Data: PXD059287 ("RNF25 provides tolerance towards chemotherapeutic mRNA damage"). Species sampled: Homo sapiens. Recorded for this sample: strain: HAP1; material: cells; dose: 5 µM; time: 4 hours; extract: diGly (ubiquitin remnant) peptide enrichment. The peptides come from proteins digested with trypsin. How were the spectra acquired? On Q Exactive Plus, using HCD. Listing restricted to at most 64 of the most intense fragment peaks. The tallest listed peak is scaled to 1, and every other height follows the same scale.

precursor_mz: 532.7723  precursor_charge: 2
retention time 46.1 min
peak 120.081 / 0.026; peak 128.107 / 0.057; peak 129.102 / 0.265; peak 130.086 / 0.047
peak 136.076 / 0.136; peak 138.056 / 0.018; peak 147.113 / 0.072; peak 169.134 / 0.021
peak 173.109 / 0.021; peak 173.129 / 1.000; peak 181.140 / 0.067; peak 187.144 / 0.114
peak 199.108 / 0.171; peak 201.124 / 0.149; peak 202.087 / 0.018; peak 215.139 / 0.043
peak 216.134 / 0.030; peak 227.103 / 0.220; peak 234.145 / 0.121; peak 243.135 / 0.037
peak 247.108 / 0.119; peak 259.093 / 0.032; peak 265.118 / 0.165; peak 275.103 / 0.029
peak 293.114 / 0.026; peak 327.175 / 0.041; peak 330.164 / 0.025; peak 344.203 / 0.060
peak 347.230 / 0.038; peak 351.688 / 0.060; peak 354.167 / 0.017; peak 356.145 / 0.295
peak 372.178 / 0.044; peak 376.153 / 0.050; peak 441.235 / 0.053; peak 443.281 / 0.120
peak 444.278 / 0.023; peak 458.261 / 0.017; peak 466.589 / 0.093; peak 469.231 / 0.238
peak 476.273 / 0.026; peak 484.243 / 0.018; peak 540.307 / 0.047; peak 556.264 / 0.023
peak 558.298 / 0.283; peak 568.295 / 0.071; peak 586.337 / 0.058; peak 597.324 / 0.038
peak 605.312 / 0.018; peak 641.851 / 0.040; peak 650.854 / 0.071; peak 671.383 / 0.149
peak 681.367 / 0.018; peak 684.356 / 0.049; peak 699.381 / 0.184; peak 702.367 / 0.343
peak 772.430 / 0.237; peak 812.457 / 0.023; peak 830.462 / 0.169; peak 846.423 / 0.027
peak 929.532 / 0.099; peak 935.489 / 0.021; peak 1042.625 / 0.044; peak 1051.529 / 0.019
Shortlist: {"EYTLDVYR(+6)": "99%"}
Elemental formula: C42[13C]6H71N11O16
Monoisotopic mass: 1063.5282 Da
Precursor mass error: +1.8 ppm
Share of listed intensity explained: 21%
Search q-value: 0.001
Measured neutral mass: 1063.530 Da
Assignments:
peak 120.081 / 0.026 <?>; peak 128.107 / 0.057 <?>; peak 129.102 / 0.265 <?>; peak 130.086 / 0.047 <?>
peak 136.076 / 0.136 <imm. Y>; peak 138.056 / 0.018 <?>; peak 147.113 / 0.072 <?>; peak 169.134 / 0.021 <?>
peak 173.109 / 0.021 <?>; peak 173.129 / 1.000 <?>; peak 181.140 / 0.067 <y1>; peak 187.144 / 0.114 <?>
peak 199.108 / 0.171 <?>; peak 201.124 / 0.149 <?>; peak 202.087 / 0.018 <?>; peak 215.139 / 0.043 <?>
peak 216.134 / 0.030 <?>; peak 227.103 / 0.220 <?>; peak 234.145 / 0.121 <?>; peak 243.135 / 0.037 <?>
peak 247.108 / 0.119 <?>; peak 259.093 / 0.032 <?>; peak 265.118 / 0.165 <a2>; peak 275.103 / 0.029 <b2-H2O>
peak 293.114 / 0.026 <b2>; peak 327.175 / 0.041 <y2-NH3>; peak 330.164 / 0.025 <internal TLD>; peak 344.203 / 0.060 <y2>
peak 347.230 / 0.038 <?>; peak 351.688 / 0.060 <?>; peak 354.167 / 0.017 <?>; peak 356.145 / 0.295 <?>
peak 372.178 / 0.044 <?>; peak 376.153 / 0.050 <b3-H2O>; peak 441.235 / 0.053 <?>; peak 443.281 / 0.120 <?>
peak 444.278 / 0.023 <?>; peak 458.261 / 0.017 <?>; peak 466.589 / 0.093 <?>; peak 469.231 / 0.238 <?>
peak 476.273 / 0.026 <?>; peak 484.243 / 0.018 <?>; peak 540.307 / 0.047 <?>; peak 556.264 / 0.023 <?>
peak 558.298 / 0.283 <y4>; peak 568.295 / 0.071 <?>; peak 586.337 / 0.058 <?>; peak 597.324 / 0.038 <?>
peak 605.312 / 0.018 <?>; peak 641.851 / 0.040 <?>; peak 650.854 / 0.071 <?>; peak 671.383 / 0.149 <y5>
peak 681.367 / 0.018 <?>; peak 684.356 / 0.049 <?>; peak 699.381 / 0.184 <?>; peak 702.367 / 0.343 <?>
peak 772.430 / 0.237 <y6>; peak 812.457 / 0.023 <?>; peak 830.462 / 0.169 <?>; peak 846.423 / 0.027 <?>
peak 929.532 / 0.099 <?>; peak 935.489 / 0.021 <y7>; peak 1042.625 / 0.044 <?>; peak 1051.529 / 0.019 <?>